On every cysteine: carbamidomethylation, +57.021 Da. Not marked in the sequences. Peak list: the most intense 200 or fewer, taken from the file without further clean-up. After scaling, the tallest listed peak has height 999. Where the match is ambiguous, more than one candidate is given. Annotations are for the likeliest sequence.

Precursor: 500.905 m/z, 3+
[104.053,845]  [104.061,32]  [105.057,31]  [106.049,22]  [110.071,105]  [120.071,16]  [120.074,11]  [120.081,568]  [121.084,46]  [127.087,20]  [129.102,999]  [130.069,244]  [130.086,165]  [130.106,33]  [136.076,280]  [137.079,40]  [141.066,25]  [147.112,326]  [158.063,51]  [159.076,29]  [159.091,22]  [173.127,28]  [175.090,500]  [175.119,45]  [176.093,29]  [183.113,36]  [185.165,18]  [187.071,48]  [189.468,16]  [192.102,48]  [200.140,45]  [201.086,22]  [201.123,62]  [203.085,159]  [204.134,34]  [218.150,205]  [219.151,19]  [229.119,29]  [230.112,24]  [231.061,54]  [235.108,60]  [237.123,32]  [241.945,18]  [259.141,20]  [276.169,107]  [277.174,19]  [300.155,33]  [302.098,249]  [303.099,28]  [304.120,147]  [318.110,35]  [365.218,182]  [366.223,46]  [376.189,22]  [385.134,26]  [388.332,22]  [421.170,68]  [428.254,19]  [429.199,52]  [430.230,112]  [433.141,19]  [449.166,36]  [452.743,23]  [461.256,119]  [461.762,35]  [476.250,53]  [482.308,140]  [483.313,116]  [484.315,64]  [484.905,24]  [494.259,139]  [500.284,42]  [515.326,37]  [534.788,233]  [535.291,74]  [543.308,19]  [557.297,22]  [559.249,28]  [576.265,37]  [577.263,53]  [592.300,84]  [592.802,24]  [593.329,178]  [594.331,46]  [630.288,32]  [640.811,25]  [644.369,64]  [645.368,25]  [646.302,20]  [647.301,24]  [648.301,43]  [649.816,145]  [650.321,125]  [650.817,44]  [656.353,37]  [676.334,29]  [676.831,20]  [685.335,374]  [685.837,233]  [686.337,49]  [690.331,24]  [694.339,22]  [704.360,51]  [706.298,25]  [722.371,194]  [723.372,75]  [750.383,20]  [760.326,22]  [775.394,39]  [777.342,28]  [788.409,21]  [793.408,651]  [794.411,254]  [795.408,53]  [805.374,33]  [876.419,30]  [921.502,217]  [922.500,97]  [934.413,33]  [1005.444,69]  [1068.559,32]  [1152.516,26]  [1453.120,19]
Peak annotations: y1 = 147.11, y2 = 218.15, y3 = 365.22, y3^2 = 183.11, y4 = 494.26, y5 = 593.33, y6 = 722.37, y7 = 793.41, y8 = 921.50, y8^2 = 461.26, y9^2 = 534.79, y10^2 = 592.30, y11^2 = 649.82, y12^2 = 685.34, b2 = 203.09, b3 = 318.11, b4 = 433.14, y1-H2O = 129.10, y1-NH3 = 130.09, y2-H2O = 200.14, y2-NH3 = 201.12, y4-H2O = 476.25, y6-H2O = 704.36, y7-H2O = 775.39, y8-NH3^2 = 452.74, y11-H2O^2 = 640.81, y12-H2O^2 = 676.33, a2 = 175.09, internal-AD-CO = 159.08, internal-AD = 187.07, internal-AE = 201.09, internal-EV = 229.12, internal-DD = 231.06, internal-FK = 276.17, internal-AEV = 300.16, internal-ADD = 302.10, internal-VEF = 376.19, internal-AEVE = 429.20, internal-ADDF = 449.17, imm. M = 104.05, imm. F = 120.08, imm. M 13C = 105.06, imm. F 13C = 121.08, y1-H2O 13C = 130.11, a2 13C = 176.09, y2 13C = 219.15, internal-FK 13C = 277.17, internal-ADD 13C = 303.10, y3 13C = 366.22, y8^2 13C = 461.76, y9^2 13C = 535.29, y10^2 13C = 592.80, y5 13C = 594.33, y11^2 13C = 650.32, y11^2 13C2 = 650.82, y12-H2O^2 13C = 676.83, y12^2 13C = 685.84, y12^2 13C2 = 686.34, y6 13C = 723.37, y7 13C = 794.41, y7 13C2 = 795.41, y8 13C = 922.50
ID: MADDFKAEVEFAK
Confidence: almost certain, 99%
Mods: none
Molecular formula: C67H101N15O22S
Theoretical neutral mass: 1499.6966 Da
Bonds covered: 12 of 12
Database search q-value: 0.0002
Source protein: Thioredoxin domain-containing protein (pdam_00006148, A0A3M6TDS3)
Location: 44-56
Measured neutral mass: 1499.693 Da
Stretches of unproven order: none

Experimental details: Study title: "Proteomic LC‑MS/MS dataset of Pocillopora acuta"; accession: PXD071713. Species sampled: Pocillopora acuta. The sample: material: whole larvae (pool of 10); time: stage 4 settler. The protease used was trypsin. Fragment spectra were generated by HCD and measured on Q Exactive HF.